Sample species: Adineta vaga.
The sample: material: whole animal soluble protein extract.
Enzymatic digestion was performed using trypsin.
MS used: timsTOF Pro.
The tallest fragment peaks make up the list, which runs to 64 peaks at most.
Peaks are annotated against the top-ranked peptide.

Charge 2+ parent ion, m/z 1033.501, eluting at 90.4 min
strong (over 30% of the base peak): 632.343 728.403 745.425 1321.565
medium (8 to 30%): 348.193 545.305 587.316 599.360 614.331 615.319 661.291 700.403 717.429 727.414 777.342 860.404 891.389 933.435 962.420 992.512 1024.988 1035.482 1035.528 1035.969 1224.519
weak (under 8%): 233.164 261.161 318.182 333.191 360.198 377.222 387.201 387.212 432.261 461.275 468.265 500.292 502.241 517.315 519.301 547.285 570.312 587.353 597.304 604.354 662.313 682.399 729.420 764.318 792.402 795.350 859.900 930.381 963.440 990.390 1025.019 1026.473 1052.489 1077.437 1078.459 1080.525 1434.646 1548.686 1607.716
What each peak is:
233.164  int(IF-CO)
261.161  int(IF)
318.182  int(FIG)
333.191  y2
348.193  b3
432.261  y3
461.275  b4
500.292  b5-H2O
547.285  y4
614.331  b6-H2O
615.319  b6-NH3
632.343  b6
661.291  y11++
662.313  y5
717.429  a7
727.414  b7-H2O
728.403  b7-NH3
745.425  b7
777.342  y6
859.900  y15++
860.404  y15++ iso1
891.389  y7
933.435  y16++
962.420  y8
1024.988  precursor-NH3++
1077.437  y9
1224.519  y10
1321.565  y11
1434.646  y12
1548.686  y13
Best candidate: SIFIGNLPFDANDDDVWK (prob. 0.99)
Modifications: none
Chemical formula: C95H136N22O30
Theoretical neutral mass: 2064.9793 Da
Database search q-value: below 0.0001